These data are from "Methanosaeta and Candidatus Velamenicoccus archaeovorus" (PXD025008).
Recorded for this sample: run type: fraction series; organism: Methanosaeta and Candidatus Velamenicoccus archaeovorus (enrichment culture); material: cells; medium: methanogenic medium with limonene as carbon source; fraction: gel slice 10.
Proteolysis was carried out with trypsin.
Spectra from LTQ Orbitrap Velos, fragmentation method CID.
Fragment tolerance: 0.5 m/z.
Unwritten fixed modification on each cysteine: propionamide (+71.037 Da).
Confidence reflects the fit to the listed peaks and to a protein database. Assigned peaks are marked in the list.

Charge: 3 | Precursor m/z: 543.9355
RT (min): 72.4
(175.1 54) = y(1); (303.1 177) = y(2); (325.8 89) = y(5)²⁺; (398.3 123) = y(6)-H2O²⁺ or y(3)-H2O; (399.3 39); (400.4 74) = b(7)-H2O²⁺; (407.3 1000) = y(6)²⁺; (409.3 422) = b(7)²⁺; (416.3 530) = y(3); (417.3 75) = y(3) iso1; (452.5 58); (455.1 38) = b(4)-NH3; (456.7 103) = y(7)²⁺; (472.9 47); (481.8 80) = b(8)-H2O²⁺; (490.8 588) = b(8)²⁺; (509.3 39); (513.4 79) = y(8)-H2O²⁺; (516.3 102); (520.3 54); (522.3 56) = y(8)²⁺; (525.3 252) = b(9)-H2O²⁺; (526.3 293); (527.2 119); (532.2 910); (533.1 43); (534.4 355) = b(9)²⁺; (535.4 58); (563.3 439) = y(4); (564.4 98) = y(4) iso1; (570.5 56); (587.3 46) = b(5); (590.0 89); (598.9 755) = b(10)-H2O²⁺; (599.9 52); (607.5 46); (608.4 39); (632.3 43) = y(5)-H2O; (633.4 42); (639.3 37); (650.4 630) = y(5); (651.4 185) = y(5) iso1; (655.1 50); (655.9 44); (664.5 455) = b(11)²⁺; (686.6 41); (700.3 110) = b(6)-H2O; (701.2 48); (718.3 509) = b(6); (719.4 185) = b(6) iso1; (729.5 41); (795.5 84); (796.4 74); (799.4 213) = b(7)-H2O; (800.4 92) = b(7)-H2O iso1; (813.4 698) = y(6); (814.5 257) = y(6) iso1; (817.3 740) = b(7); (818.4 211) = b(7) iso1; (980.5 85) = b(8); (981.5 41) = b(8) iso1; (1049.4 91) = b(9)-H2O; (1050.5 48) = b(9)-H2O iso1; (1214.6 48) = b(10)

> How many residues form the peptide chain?
Its length is 13 residues.

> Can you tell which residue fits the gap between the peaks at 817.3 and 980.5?
The distance between the peaks is 163.2, which fits the residue mass of tyrosine (Y), 163.1.

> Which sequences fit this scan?
  QETLDMVYSFIQR (very strong, 99%)

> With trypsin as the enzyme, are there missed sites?
No site was missed.

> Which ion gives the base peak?
At m/z 407.3 the ion is y(6)²⁺, which denotes the last 6 residues (YSFIQR), charge 2+.

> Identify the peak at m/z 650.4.
Peak m/z 650.4 -> y(5): the last 5 residues (SFIQR), charge 1+.